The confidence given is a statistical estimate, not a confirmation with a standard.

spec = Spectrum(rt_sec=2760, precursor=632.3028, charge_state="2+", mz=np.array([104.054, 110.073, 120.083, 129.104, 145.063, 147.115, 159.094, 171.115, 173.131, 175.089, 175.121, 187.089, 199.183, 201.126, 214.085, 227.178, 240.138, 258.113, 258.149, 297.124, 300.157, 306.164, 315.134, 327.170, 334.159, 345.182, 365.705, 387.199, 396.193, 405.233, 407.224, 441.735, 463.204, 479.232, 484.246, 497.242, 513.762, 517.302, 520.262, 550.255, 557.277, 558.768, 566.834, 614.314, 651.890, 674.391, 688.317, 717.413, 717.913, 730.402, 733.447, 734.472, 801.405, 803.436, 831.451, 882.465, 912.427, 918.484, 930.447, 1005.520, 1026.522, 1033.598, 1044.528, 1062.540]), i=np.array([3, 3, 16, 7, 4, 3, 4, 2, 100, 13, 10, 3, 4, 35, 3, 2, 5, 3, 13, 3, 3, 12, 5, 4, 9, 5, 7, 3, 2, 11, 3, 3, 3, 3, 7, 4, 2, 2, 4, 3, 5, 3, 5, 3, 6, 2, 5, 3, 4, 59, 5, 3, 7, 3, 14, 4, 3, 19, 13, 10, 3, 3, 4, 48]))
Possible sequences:
1. FWELMHESGK: firm, 99%
Formula: C58H82N14O16S
Calculated mass: 1262.5754 Da
Error: +12.4 ppm
Precursor neutral mass: 1262.591 Da
Residues the ladder does not order: H6-G9
Peak identities:
Imm-F 120.083
y8 930.447
a2 306.164
b2 334.159
y7 801.405
y1-H2O 129.104
y6 688.317
y5 557.277
Imm-W 159.094
b3 463.204
y9++ 558.768
Imm-M 104.054
y9-NH3++ 550.255
y1 147.115
Imm-H 110.073

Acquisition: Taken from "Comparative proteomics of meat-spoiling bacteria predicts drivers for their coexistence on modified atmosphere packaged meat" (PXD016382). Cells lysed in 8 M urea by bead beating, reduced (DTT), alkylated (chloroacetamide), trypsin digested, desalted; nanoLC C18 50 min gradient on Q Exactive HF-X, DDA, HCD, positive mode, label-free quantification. Digested with trypsin. Fragmentation by HCD; spectra measured on Q Exactive HF-X.